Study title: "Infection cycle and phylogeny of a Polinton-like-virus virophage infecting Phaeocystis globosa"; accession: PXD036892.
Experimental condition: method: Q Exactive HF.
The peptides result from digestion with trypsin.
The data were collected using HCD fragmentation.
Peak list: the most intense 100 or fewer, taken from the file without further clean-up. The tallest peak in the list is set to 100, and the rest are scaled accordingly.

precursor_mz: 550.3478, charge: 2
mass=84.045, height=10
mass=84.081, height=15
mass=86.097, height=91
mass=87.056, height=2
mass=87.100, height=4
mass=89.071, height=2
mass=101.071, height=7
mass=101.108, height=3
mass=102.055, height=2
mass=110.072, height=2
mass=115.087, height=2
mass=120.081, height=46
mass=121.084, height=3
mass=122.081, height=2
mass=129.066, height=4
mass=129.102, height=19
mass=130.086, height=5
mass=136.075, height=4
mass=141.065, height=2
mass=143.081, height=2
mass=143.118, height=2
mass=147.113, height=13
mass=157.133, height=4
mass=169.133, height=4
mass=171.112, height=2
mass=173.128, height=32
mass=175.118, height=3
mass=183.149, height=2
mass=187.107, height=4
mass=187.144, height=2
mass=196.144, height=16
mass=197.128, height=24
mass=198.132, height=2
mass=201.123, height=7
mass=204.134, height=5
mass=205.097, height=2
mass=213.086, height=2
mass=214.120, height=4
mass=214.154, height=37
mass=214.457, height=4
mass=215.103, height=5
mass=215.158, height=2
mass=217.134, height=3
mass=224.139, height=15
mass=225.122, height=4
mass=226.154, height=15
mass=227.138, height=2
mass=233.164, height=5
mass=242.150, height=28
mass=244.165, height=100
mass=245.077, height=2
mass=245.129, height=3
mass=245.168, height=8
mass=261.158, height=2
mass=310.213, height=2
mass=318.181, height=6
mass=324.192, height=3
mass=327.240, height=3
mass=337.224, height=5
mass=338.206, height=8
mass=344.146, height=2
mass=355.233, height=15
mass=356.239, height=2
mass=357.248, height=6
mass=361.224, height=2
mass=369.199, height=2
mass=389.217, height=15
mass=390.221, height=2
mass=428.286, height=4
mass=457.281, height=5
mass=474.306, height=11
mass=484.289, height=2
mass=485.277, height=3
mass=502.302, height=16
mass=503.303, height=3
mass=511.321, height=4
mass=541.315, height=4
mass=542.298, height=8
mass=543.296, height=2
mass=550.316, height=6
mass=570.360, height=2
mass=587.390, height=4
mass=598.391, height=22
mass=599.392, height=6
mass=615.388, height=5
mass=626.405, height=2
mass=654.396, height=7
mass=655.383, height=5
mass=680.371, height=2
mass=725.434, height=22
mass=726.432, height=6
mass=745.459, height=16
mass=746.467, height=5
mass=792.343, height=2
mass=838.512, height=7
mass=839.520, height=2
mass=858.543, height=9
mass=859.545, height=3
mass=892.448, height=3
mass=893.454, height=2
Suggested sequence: QLLFGLAIPK
Estimated confidence: secure
Modifications: none; Chemical formula: C54H90N12O12; Calculated monoisotopic mass: 1098.6801 Da; Precursor mass error: +0.8 ppm; Intensity explained: 77%; Cleavages seen: 7 of 9; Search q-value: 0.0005; Protein: W2 domain-containing protein (PANT1444_LOCUS10982, A0A7S0EN83)
Explained peaks:
mz,ion
147.113,y1
244.165,y2
357.248,y3
428.286,y4
598.391,y6
745.459,y7
858.543,y8
242.150,b2
355.233,b3
502.302,b4
129.102,y1-H2O
130.086,y1-NH3
226.154,y2-H2O
227.138,y2-NH3
224.139,b2-H2O
225.122,b2-NH3
337.224,b3-H2O
338.206,b3-NH3
484.289,b4-H2O
485.277,b4-NH3
541.315,b5-H2O
542.298,b5-NH3
654.396,b6-H2O
655.383,b6-NH3
725.434,b7-H2O
838.512,b8-H2O
101.071,a1
214.154,a2
327.240,a3
474.306,a4
143.118,internal GL-CO
171.112,internal GL
205.097,internal FG
233.164,internal LF-CO
261.158,internal LF
318.181,internal LFG
389.217,internal FGLA
84.045,immonium Q-NH3
84.081,immonium K-NH3
86.097,immonium L/I
101.108,immonium K
120.081,immonium F
87.100,immonium L/I isotope
121.084,immonium F isotope
215.158,a2 isotope
245.168,y2 isotope
356.239,b3 isotope
390.221,internal FGLA isotope
503.303,b4 isotope
599.392,y6 isotope
726.432,b7-H2O isotope
746.467,y7 isotope
839.520,b8-H2O isotope
859.545,y8 isotope